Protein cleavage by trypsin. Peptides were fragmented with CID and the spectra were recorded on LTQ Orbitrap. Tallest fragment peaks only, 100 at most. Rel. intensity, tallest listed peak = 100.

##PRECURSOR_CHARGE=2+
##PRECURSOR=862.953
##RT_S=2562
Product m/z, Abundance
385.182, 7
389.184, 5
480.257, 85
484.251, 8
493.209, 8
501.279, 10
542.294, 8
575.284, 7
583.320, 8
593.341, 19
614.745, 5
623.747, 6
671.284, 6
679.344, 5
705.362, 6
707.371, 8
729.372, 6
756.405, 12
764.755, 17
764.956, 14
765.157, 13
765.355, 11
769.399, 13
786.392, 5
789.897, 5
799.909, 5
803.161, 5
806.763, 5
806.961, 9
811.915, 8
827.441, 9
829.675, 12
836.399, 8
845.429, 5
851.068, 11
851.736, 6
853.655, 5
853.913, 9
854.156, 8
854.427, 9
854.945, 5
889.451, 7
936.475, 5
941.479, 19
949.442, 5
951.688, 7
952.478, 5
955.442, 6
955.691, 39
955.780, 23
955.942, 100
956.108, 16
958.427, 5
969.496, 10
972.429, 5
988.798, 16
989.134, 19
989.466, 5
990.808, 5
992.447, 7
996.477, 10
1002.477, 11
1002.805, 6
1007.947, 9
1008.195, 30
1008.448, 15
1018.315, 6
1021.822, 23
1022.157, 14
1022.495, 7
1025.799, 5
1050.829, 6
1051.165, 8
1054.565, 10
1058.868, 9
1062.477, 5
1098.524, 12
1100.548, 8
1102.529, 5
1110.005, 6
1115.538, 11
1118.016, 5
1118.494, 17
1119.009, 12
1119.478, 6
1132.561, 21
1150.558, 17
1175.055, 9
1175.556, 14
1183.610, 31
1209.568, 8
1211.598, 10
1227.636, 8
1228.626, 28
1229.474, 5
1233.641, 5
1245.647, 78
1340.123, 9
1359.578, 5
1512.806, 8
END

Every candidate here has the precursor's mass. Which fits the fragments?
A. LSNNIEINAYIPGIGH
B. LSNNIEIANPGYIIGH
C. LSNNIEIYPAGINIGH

A; LSNNIEINAYIPGIGH. The matched b and y ions number 12 for A, 7 for B and 5 for C.

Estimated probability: 99%
Peak identities: 480.257 (y5), 1245.647 (b11), 1183.610 (y11), 1228.626 (b11-NH3), 1132.561 (b10), 593.341 (y6), 941.479 (y9), 756.405 (y7), 1115.538 (b10-NH3), 969.496 (b9), 1054.565 (y10), 827.441 (y8), 1512.806 (b14), 542.294 (b5), 1227.636 (b11-H2O), 952.478 (b9-NH3)